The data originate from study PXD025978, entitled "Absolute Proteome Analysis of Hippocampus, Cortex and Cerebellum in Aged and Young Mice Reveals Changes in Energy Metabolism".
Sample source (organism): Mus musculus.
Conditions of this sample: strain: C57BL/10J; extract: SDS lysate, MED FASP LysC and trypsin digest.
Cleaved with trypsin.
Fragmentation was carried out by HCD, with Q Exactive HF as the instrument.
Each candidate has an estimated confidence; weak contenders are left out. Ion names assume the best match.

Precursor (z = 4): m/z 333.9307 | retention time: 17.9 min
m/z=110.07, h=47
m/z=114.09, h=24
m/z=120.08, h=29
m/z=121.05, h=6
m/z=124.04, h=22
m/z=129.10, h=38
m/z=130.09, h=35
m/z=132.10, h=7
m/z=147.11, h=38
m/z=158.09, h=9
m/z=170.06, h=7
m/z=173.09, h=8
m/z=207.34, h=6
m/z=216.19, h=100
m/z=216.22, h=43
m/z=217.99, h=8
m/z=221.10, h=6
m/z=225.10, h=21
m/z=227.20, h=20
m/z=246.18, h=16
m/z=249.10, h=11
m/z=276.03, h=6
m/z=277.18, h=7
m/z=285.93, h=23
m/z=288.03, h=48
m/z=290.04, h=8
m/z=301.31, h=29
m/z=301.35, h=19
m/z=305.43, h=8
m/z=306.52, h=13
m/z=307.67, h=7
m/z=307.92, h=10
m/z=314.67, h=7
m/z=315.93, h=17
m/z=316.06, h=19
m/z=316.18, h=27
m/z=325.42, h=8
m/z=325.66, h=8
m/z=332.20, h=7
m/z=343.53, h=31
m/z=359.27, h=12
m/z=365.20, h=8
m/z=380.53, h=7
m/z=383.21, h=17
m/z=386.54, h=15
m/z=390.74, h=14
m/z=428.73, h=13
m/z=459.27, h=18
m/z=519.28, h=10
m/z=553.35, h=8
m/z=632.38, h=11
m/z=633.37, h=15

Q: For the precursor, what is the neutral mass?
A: M = (m/z − 1.00728) × 4 = 1331.694 Da.

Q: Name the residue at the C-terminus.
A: Lysine (K)

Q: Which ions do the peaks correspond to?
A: 147.11 -> y1; 246.18 -> y2; 359.27 -> y3; 553.35 -> y5; 277.18 -> y5²⁺; 390.74 -> y7²⁺; 459.27 -> y8²⁺; 306.52 -> y8³⁺; 383.21 -> y10³⁺; 129.10 -> y1-H2O; 130.09 -> y1-NH3; 158.09 -> a2; 110.07 -> imm. H

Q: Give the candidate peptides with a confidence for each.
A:
* NATEHVQGHLVK (prob. 0.99)